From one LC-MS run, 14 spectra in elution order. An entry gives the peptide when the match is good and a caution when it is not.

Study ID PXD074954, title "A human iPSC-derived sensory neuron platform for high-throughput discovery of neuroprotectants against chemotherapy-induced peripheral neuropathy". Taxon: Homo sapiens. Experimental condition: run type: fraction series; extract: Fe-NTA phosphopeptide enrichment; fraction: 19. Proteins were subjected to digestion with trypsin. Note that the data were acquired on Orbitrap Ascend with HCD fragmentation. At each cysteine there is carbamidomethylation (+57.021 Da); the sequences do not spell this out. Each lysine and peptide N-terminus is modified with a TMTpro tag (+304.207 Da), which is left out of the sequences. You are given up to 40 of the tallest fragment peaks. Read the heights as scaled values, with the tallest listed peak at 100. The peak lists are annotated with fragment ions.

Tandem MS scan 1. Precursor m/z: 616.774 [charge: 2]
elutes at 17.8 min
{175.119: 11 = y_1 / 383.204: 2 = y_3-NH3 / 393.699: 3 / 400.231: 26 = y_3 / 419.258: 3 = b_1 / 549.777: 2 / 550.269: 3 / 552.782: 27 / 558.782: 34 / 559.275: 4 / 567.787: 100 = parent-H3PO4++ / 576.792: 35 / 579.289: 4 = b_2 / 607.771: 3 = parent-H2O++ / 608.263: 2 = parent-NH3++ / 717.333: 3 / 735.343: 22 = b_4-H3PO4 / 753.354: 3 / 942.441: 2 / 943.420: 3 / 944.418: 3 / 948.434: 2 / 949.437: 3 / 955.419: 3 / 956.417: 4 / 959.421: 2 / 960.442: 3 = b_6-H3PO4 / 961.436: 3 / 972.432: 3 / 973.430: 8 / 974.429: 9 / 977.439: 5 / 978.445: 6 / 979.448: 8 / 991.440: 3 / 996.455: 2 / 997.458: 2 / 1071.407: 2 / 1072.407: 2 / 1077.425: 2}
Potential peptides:
#1 NCSS(ph)PQR | fairly high, 85%
#2 NCS(ph)SPQR | very low, 10%
Too few site-determining ions to place the modification firmly.
From protein: Myosin light chain kinase, smooth muscle (MYLK, Q15746)
Position in protein: 296-302

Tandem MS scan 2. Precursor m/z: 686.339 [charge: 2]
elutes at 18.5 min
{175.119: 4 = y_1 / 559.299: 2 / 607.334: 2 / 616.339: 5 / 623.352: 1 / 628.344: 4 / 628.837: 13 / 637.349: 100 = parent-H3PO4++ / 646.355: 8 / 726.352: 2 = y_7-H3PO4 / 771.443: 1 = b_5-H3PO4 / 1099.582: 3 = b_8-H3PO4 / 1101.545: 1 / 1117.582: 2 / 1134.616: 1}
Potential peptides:
#1 SRGPS(ph)QAER | medium, 65%
#2 S(ph)RGPSQAER | very low, 20%
Too few site-determining ions to place the modification firmly.
From protein: Membrane-associated phosphatidylinositol transfer protein 1 (PITPNM1, O00562)
Position in protein: 1210-1218

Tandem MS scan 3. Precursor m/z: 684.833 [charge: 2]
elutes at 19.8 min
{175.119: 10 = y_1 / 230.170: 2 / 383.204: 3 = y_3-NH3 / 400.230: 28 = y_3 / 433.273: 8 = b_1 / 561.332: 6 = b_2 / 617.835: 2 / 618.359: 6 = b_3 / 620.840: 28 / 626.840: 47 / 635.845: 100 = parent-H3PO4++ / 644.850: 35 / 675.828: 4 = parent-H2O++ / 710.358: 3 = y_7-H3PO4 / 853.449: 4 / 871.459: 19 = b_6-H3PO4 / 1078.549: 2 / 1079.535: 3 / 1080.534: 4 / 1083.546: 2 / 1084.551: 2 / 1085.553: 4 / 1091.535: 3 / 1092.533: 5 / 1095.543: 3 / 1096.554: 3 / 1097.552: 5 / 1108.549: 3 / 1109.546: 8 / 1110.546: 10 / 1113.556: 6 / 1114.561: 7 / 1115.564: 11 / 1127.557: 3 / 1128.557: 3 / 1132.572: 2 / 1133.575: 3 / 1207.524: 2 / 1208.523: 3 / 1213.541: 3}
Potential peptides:
#1 QQGPSS(ph)PQR | fairly high, 85%
#2 QQGPS(ph)SPQR | very low, 15%
Too few site-determining ions to place the modification firmly.
From protein: Mitogen-activated protein kinase-binding protein 1 (MAPKBP1, O60336)
Position in protein: 756-764

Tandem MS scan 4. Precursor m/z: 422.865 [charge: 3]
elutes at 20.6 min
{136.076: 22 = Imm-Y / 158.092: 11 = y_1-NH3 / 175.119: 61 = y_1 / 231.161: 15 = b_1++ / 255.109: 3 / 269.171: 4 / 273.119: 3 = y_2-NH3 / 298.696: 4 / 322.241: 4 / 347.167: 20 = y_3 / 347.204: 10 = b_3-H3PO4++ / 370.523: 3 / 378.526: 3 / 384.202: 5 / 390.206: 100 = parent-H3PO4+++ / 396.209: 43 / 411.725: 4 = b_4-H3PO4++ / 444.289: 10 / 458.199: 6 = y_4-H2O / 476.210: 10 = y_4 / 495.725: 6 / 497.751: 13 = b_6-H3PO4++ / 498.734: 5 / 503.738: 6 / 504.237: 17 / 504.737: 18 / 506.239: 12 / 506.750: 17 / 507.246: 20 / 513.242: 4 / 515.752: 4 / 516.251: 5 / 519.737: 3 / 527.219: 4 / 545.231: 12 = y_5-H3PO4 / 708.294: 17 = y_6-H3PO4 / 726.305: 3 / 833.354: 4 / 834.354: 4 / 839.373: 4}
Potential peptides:
#1 RYS(ph)EGDR | high, 99%
From protein: Histone acetyltransferase KAT6A (KAT6A, Q92794)
Position in protein: 972-978

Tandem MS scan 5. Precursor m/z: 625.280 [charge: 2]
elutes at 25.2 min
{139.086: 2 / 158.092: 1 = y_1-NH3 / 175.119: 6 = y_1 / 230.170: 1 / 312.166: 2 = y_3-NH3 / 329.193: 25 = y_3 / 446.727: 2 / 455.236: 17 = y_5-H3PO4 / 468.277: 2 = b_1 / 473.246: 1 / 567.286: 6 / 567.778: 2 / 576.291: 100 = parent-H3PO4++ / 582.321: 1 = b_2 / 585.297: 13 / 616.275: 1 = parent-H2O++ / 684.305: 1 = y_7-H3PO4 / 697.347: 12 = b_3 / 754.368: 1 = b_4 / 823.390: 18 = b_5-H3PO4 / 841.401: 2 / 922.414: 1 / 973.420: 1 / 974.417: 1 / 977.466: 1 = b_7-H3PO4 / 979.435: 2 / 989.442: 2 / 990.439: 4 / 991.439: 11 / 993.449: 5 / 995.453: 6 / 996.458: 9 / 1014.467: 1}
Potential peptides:
#1 YNDGS(ph)PGR | high, 99%
From protein: Choline transporter-like protein 1 (SLC44A1, Q8WWI5)
Position in protein: 607-614

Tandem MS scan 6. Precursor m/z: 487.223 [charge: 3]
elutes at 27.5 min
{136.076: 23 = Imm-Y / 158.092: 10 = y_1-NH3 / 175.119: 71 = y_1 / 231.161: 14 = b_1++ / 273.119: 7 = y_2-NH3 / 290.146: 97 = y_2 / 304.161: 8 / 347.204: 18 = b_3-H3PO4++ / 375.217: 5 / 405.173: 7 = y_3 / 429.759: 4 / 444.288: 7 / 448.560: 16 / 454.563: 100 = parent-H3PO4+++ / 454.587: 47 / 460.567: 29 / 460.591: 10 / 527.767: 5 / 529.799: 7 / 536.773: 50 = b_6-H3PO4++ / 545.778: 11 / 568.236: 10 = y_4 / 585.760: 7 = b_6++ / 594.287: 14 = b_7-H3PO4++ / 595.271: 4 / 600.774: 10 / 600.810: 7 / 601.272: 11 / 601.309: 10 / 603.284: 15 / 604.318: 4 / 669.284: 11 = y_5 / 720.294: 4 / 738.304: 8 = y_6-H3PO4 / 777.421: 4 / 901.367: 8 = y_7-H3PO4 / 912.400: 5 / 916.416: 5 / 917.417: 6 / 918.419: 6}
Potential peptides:
#1 RYS(ph)TYDDR | high, 99%
From protein: BTB/POZ domain-containing adapter for CUL3-mediated RhoA degradation protein 2 (TNFAIP1, Q13829)
Position in protein: 299-306

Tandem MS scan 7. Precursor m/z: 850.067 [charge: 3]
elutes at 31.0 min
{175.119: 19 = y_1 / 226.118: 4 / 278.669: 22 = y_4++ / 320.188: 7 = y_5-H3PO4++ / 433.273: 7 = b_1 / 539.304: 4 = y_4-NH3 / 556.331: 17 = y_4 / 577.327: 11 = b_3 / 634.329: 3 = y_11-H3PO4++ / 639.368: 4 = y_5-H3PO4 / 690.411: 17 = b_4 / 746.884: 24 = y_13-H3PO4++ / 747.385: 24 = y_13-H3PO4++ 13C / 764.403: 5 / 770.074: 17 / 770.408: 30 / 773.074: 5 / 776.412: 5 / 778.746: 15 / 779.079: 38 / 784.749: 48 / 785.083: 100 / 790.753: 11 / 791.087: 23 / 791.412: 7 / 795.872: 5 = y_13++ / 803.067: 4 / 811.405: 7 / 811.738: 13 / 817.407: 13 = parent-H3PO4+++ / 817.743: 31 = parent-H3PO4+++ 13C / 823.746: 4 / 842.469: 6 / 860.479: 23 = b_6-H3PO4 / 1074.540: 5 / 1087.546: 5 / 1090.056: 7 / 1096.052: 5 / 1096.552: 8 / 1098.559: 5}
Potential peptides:
#1 QGSITS(ph)PQANEQSVT(ph)PQRR | medium, 80%

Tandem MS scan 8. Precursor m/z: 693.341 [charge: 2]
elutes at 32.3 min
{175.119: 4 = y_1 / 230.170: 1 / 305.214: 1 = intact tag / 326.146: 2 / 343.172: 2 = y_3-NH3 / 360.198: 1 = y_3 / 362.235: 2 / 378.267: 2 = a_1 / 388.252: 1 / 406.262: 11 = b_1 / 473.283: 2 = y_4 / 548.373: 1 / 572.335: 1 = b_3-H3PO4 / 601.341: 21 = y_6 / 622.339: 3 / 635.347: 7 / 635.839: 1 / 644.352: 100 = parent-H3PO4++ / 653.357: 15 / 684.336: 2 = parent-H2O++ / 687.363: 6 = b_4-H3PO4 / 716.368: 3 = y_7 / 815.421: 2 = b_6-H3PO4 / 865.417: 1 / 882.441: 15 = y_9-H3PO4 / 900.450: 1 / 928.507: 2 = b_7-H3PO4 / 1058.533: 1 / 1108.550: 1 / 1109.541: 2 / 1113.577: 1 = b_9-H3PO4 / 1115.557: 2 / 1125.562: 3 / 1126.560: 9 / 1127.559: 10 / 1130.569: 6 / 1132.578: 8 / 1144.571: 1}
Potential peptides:
#1 TPS(ph)DGALGQR | medium, 80%
#2 T(ph)PSDGALGQR | very low, 20%
Too few site-determining ions to place the modification firmly.
From protein: Mitogen-activated protein kinase kinase kinase 10 (MAP3K10, Q02779)
Position in protein: 828-837

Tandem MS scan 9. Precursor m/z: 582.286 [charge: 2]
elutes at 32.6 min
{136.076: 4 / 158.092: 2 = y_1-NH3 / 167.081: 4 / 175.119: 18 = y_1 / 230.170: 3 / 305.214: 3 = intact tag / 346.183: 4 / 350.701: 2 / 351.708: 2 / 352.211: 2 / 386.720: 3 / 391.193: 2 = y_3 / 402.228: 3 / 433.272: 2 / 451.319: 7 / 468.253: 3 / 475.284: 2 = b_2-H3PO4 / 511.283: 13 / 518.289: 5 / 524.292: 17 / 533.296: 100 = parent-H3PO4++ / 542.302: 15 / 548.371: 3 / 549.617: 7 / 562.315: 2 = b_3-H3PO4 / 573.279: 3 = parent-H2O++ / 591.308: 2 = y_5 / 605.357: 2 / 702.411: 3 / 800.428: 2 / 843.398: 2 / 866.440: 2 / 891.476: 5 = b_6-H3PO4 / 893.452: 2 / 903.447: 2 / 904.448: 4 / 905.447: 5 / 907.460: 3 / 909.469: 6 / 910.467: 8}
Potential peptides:
#1 TS(ph)SLTDR | low, 40%
#2 T(ph)SSLTDR | very low, 30%
#3 S(ph)TSLESR | very low, 25%

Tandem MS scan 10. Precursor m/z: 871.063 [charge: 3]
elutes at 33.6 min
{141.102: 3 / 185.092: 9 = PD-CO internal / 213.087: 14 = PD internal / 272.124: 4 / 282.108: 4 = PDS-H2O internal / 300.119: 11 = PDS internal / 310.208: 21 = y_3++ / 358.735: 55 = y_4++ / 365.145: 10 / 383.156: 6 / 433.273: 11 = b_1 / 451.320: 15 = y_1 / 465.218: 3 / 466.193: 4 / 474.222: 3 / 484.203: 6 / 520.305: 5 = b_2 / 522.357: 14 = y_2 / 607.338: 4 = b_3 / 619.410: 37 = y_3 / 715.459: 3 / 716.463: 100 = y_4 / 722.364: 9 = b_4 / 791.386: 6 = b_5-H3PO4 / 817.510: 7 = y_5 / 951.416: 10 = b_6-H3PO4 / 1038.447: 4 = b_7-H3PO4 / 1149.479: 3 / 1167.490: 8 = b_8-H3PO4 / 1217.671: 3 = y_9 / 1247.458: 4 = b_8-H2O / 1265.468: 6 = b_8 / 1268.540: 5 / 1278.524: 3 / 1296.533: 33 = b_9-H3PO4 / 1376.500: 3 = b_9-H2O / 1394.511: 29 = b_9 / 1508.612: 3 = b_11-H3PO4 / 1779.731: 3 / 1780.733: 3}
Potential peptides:
#1 QSSDS(ph)CSEEPDSTTPPAK | fairly high, 95%
From protein: Zinc finger protein 687 (ZNF687, Q8N1G0)
Position in protein: 1081-1098

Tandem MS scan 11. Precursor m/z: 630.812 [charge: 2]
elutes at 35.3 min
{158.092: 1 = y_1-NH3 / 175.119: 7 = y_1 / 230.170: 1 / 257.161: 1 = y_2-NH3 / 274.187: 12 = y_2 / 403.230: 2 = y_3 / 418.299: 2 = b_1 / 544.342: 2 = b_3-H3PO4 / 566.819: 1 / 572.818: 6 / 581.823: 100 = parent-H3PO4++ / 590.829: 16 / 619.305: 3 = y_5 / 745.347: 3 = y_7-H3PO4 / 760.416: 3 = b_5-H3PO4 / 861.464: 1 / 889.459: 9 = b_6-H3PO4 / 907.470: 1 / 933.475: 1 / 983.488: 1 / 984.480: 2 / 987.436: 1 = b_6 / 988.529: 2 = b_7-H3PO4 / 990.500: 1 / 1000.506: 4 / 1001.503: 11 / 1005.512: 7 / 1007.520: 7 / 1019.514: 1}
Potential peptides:
#1 LGS(ph)SEEVR | high, 98%
From protein: Microtubule cross-linking factor 2 (MTCL2, O94964)
Position in protein: 1579-1586

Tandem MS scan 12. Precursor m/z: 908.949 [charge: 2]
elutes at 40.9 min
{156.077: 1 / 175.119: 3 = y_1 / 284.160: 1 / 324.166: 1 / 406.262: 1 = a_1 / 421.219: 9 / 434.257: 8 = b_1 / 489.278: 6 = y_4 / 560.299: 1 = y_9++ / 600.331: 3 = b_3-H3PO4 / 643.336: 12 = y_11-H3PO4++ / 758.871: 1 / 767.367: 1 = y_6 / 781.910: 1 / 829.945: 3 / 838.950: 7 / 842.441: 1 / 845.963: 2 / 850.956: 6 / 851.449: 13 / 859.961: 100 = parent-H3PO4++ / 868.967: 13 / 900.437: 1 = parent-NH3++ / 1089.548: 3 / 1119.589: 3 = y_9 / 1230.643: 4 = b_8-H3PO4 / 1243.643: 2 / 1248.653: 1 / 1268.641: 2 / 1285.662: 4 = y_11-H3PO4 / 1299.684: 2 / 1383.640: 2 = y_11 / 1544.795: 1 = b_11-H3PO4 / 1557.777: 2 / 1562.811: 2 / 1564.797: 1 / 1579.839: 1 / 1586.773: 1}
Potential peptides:
#1 EPS(ph)PVRYDNLSR | fairly high, 90%

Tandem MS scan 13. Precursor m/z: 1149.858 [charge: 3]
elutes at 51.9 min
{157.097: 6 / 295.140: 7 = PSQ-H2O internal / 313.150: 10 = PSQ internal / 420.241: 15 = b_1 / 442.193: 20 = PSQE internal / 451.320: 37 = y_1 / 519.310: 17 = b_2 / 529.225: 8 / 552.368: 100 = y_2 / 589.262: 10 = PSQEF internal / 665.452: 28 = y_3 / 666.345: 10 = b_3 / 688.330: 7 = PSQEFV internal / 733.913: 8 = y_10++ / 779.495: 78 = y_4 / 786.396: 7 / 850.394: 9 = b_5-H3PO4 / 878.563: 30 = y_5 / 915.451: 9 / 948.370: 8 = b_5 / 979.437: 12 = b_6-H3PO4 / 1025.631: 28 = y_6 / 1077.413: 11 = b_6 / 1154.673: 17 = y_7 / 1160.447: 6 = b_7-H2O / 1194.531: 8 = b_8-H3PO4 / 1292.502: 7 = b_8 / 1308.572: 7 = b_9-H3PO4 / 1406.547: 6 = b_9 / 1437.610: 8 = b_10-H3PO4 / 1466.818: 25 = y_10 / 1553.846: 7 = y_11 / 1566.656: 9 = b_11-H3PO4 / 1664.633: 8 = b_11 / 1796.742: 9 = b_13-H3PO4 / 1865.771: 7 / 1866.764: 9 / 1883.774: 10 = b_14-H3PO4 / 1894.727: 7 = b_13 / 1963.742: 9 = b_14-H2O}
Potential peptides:
#1 DVM(ox)S(ph)DETNNEETESPSQEFVNITK | high, 99%
From protein: Microtubule-associated protein 1B (MAP1B, P46821)
Position in protein: 1141-1164

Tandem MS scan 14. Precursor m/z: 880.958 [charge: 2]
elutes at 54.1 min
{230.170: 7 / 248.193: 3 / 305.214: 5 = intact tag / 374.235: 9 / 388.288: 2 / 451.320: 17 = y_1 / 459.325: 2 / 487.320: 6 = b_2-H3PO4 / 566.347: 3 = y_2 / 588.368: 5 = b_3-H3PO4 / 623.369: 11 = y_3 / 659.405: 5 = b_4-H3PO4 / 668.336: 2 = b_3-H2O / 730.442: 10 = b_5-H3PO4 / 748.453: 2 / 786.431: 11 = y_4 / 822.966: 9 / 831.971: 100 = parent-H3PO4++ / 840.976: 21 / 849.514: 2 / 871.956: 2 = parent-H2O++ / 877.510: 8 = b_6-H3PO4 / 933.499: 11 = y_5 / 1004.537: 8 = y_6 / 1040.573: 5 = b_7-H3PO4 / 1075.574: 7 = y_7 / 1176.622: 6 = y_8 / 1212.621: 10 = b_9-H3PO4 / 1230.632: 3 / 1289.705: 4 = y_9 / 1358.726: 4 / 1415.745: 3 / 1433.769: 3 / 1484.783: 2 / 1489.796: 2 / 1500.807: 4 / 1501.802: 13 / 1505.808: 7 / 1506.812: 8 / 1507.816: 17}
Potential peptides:
#1 S(ph)LTAAFYGDK | high, 99%
From protein: Bridge-like lipid transfer protein family member 1 (BLTP1, Q2LD37)
Position in protein: 1323-1332